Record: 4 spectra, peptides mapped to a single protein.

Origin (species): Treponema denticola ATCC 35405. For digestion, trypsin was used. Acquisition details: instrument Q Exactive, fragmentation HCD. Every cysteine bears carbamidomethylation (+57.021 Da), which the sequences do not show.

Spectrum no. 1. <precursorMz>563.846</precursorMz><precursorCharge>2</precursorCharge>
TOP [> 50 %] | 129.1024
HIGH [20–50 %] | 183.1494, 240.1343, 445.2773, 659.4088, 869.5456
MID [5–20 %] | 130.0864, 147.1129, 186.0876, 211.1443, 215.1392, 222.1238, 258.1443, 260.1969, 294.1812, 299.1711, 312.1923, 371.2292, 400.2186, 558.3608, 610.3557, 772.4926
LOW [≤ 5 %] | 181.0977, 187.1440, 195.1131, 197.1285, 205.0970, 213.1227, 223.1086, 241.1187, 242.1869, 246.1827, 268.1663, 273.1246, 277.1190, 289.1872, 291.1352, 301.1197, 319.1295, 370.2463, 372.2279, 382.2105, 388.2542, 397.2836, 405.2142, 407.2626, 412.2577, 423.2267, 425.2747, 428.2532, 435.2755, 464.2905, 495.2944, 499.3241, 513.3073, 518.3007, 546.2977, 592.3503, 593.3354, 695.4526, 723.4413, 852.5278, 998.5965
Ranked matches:
  KEPITLGQLK	99%
What each peak is: 129.1024 y1-H2O | 659.4088 y6 | 869.5456 y8 | 240.1343 b2-H2O | 445.2773 y4 | 312.1923 internal-PIT | 558.3608 y5 | 299.1711 internal-LGQ | 258.1443 b2 | 147.1129 y1 | 772.4926 y7 | 260.1969 y2 | 294.1812 internal-PIT-H2O | 400.2186 internal-TLGQ | 610.3557 internal-PITLGQ | 130.0864 y1-NH3 | 371.2292 y3-NH3 | 241.1187 b2-NH3 | 435.2755 y8++ | 388.2542 y3 | 425.2747 internal-PITL | 370.2463 y3-H2O | 998.5965 y9 | 412.2577 internal-LGQL | 242.1869 y2-H2O | 428.2532 y4-NH3

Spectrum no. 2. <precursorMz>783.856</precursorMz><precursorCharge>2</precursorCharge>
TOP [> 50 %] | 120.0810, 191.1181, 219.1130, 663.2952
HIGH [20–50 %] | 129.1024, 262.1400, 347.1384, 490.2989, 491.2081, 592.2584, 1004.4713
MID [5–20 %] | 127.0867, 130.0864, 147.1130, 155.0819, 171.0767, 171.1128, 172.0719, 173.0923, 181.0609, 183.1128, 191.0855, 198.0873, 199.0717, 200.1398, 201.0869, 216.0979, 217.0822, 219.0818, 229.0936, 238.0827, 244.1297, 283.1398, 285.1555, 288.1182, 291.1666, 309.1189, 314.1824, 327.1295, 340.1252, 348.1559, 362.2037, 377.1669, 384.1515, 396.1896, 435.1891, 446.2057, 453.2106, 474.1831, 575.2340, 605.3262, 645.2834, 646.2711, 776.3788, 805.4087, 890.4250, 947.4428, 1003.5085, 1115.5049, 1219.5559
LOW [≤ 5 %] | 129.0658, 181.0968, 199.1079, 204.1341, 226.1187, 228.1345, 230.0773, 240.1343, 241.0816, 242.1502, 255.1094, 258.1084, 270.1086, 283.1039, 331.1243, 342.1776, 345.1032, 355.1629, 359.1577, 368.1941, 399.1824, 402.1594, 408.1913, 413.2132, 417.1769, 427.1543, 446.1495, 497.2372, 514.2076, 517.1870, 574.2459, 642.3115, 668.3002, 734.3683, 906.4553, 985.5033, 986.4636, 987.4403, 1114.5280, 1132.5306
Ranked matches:
  FAESQGGNIATNDDK	99%
What each peak is: 120.0810 imm(F) | 219.1130 b2 | 191.1181 a2 | 663.2952 y6 | 592.2584 y5 | 1004.4713 y10 | 262.1400 y2 | 491.2081 y4 | 129.1024 y1-H2O | 216.0979 internal-SQ | 201.0869 internal-AE | 348.1559 b3 | 377.1669 y3 | 776.3788 y7 | 147.1130 y1 | 199.0717 internal-ES-H2O | 947.4428 y9 | 173.0923 internal-AT | 1115.5049 y11-NH3 | 244.1297 y2-H2O | 474.1831 y4-NH3 | 130.0864 y1-NH3 | 645.2834 y6-H2O | 229.0936 internal-GGN | 1219.5559 y12 | 575.2340 y5-NH3 | 198.0873 internal-SQ-H2O | 646.2711 y6-NH3 | 200.1398 internal-NI-CO | 435.1891 b4 | 155.0819 internal-AT-H2O | 172.0719 internal-GN | 890.4250 y8 | 217.0822 internal-ES | 288.1182 internal-AES | 285.1555 internal-GNI | 230.0773 internal-ND | 342.1776 internal-GGNI | 987.4403 y10-NH3 | 228.1345 internal-NI | 574.2459 y5-H2O | 986.4636 y10-H2O | 446.1495 internal-TNDD | 402.1594 internal-ESQG | 345.1032 internal-NDD | 1132.5306 y11 | 417.1769 b4-H2O | 359.1577 y3-H2O | 270.1086 internal-AES-H2O | 331.1243 internal-TND
Probably mixed in: M(ox)AQVDDQGNLQEPTAEDKASGK, 3+, precursor 783.36. Ions: 204.1341 y2 | 219.0818 b2 | 291.1666 y3 | 347.1384 b3 | 362.2037 y4 | 446.2057 b4 | 490.2989 y5 | 605.3262 y6 | 734.3683 y7 | 805.4087 y8 | 906.4553 y9 | 1003.5085 y10

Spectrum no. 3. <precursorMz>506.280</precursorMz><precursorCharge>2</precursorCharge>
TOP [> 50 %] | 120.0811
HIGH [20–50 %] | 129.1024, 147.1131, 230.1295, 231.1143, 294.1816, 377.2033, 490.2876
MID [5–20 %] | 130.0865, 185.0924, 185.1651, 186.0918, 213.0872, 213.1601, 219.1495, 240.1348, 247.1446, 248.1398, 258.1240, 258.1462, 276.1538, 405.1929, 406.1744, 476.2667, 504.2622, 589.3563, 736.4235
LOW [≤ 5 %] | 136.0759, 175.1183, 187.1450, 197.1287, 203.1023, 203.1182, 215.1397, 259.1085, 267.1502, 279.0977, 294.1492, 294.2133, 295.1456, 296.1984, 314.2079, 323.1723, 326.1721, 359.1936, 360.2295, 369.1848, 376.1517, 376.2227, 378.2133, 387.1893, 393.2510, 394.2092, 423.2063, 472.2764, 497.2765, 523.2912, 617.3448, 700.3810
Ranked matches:
  QFFVITEK	99%
What each peak is: 120.0811 imm(F) | 147.1131 y1 | 377.2033 y3 | 129.1024 y1-H2O | 490.2876 y4 | 130.0865 y1-NH3 | 258.1462 y2-H2O | 504.2622 b4-H2O | 405.1929 b3-H2O | 219.1495 internal-FV-CO | 258.1240 b2-H2O | 213.1601 internal-VI | 185.1651 internal-VI-CO | 247.1446 internal-FV | 276.1538 y2 | 589.3563 y5 | 248.1398 a2 | 736.4235 y6 | 406.1744 b3-NH3 | 197.1287 internal-IT-H2O | 472.2764 y4-H2O | 617.3448 b5-H2O | 295.1456 internal-FF | 215.1397 internal-IT | 359.1936 y3-H2O | 267.1502 internal-FF-CO | 259.1085 b2-NH3 | 423.2063 b3 | 296.1984 internal-VIT-H2O | 497.2765 precursor-H2O++ | 187.1450 internal-IT-CO | 314.2079 internal-VIT | 360.2295 internal-FVI

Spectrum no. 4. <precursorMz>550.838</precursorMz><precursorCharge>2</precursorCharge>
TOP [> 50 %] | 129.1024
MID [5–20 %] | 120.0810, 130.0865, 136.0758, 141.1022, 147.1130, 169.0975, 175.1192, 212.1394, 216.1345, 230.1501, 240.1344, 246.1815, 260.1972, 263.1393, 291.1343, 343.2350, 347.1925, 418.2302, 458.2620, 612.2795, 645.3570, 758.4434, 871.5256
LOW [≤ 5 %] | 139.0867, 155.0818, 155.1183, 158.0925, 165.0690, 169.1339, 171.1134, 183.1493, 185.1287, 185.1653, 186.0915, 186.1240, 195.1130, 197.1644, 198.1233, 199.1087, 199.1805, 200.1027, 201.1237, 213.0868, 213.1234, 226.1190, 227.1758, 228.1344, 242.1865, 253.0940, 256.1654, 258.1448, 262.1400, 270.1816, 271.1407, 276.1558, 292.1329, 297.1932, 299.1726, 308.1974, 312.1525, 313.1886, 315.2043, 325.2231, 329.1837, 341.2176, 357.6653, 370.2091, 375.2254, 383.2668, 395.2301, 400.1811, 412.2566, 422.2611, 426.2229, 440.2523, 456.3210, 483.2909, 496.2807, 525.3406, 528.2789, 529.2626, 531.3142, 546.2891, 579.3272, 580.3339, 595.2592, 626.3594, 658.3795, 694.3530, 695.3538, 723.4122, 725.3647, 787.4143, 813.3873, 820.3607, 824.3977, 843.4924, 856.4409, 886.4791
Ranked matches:
  TKLLVQAAEK	99%
What each peak is: 129.1024 y1-H2O | 147.1130 y1 | 130.0865 y1-NH3 | 230.1501 b2 | 871.5256 y8 | 758.4434 y7 | 645.3570 y6 | 418.2302 y4 | 212.1394 b2-H2O | 343.2350 b3 | 347.1925 y3 | 299.1726 internal-VQA | 546.2891 y5 | 258.1448 y2-H2O | 325.2231 b3-H2O | 271.1407 internal-QAA | 529.2626 y5-NH3 | 341.2176 internal-LVQ | 412.2566 internal-LVQA | 370.2091 internal-VQAA | 276.1558 y2 | 528.2789 y5-H2O | 213.1234 b2-NH3 | 400.1811 internal-QAAE | 456.3210 b4 | 329.1837 y3-H2O
Probably mixed in: SKVESLPDVK, 2+, precursor 551.31. Ions: 216.1345 b2 | 246.1815 y2 | 315.2043 b3 | 458.2620 y4 | 658.3795 y6 | 856.4409 b8

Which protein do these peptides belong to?
peptidylprolyl isomerase (TDE_1658, Q73M52).

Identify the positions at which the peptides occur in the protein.
KEPITLGQLK (35-44), FAESQGGNIATNDDK (49-63), TKLLVQAAEK (73-82), QFFVITEK (282-289).

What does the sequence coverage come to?
43 out of 358 residues (12%).